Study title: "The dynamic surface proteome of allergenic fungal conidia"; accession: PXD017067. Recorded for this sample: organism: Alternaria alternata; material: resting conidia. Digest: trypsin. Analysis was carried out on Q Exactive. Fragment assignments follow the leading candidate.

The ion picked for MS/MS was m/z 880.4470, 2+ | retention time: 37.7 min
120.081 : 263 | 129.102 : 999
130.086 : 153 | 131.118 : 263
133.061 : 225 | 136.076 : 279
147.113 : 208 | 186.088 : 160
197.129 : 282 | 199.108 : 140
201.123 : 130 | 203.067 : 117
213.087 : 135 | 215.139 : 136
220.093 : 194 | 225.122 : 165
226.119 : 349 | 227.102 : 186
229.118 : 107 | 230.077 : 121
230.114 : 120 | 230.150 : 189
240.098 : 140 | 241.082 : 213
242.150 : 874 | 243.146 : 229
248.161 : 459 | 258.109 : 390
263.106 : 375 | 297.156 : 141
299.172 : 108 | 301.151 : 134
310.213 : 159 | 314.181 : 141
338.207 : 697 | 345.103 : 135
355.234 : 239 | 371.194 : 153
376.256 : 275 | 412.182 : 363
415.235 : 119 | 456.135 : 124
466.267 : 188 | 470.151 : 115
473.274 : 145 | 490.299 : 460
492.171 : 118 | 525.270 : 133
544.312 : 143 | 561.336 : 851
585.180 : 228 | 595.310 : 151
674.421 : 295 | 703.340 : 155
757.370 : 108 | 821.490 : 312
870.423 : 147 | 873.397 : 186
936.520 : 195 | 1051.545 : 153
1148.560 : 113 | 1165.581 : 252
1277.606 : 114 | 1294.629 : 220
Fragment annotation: 147.113 [y1] | 248.161 [y2] | 376.256 [y3] | 490.299 [y4] | 561.336 [y5] | 674.421 [y6] | 821.490 [y7] | 936.520 [y8] | 1051.545 [y9] | 1165.581 [y10] | 1294.629 [y11] | 225.122 [b2] | 338.207 [b3] | 466.267 [b4] | 595.310 [b5] | 129.102 [y1-H2O] | 130.086 [y1-NH3] | 230.150 [y2-H2O] | 473.274 [y4-NH3] | 544.312 [y5-NH3] | 1148.560 [y10-NH3] | 1277.606 [y11-NH3] | 703.340 [y12-NH3^2] | 197.129 [a2] | 310.213 [a3] | 186.088 [internal AN] | 230.077 [internal ND] | 230.114 [internal QE-CO] | 240.098 [internal QE-H2O] | 242.150 [internal LQ] | 243.146 [internal NK] | 258.109 [internal QE] | 299.172 [internal IAN] | 314.181 [internal ANK] | 345.103 [internal NDD] | 355.234 [internal ILQ] | 371.194 [internal LQE] | 492.171 [internal NDDF] | 120.081 [Imm-F]
Shortlist: {"(-17.03)-QILQENDDFIANKTK": "99%"}
PTMs: cyclisation to pyroglutamate on the N-terminus; Chemical formula: C77H122N20O27; Theoretical neutral mass: 1758.8788 Da; Share of listed intensity explained: 69%; Backbone bonds with an ion: 13 of 14; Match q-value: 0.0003; Order not shown by the fragments: Q1-I2